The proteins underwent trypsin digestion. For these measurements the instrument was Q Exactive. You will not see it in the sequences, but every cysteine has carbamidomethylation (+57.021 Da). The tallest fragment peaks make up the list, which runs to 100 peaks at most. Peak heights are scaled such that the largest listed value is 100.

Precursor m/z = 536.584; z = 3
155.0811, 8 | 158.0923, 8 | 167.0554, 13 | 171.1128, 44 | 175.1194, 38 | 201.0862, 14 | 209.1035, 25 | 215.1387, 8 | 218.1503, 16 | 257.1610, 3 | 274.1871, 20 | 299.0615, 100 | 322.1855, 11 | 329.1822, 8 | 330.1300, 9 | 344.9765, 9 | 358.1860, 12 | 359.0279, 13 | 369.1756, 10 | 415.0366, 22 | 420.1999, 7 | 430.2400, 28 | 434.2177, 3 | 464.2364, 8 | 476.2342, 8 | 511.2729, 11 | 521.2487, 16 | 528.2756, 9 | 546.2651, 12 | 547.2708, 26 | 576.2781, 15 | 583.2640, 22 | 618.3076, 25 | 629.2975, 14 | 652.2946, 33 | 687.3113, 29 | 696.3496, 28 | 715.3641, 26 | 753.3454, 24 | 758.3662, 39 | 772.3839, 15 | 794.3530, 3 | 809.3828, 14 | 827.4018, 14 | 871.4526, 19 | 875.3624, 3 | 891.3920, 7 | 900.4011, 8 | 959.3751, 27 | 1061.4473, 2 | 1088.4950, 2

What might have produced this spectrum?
{"EDFKGQMGPAAEEAK": "secure"}

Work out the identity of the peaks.
218.1503 y2, 476.2342 y4, 547.2708 y5, 618.3076 y6, 715.3641 y7, 358.1860 y7²⁺, 772.3839 y8, 1088.4950 y11, 329.1822 y3-H2O, 687.3113 b6-H2O, 875.3624 b8-H2O

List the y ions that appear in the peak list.
y2, y4, y5, y6, y7, y8 and y11.

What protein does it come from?
Apolipoprotein A-I isoform X1 (LOC100136573, A0A1S3NQ06), residues 232 to 246; it is shared, with other genes numbering 1.